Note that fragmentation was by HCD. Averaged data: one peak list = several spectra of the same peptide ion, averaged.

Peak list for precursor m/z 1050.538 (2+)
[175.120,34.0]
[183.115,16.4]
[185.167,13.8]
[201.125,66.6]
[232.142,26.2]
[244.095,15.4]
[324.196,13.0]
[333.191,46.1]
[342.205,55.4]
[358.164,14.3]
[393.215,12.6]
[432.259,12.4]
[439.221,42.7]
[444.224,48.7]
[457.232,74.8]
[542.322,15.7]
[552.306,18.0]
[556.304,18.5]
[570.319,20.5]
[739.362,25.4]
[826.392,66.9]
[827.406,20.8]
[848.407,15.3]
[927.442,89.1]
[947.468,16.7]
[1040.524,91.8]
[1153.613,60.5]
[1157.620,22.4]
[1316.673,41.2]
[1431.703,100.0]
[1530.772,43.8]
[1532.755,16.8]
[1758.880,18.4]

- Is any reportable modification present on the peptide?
  Yes, modified as follows: carbamidomethylation on C13.

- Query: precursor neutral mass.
  The expression (m/z − 1.00728) × 2 evaluates to 2099.061 Da.

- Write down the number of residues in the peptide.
  Residues: 18.

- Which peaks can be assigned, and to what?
  y1 +R at 175.120, y2 +G at 232.142, y3 +T at 333.191, y4 +V at 432.259, y6 +C[Carbamidomethyl]F at 739.362, y7 +S at 826.392, y8 +T at 927.442, y9 +L at 1040.524, y10 +L at 1153.613, y11 +Y at 1316.673, y12 +D at 1431.703, y13 +V at 1530.772, y15 +DL at 1758.880, b3 +EVI at 342.205, b4 +D at 457.232, b5 +L at 570.319, b3-18 at 324.196, b4-18 at 439.221, b5-18 at 552.306, a2 at 201.125, a5 at 542.322, y7 isotope at 827.406

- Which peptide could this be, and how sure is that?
  EVIDLVDYLLTSC[Carbamidomethyl]FVTGR (prob. 99%)

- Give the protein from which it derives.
  Dihydromonapterin reductase (folM, P0AFS3), residues 212 to 229.

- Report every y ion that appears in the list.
  y1, y2, y3, y4, y6, y7, y8, y9, y10, y11, y12, y13 and y15.

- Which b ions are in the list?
  b3, b4 and b5.

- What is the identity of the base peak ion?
  m/z 1431.703, ion y12, the last 12 residues (DYLLTSCFVTGR), charge 1+.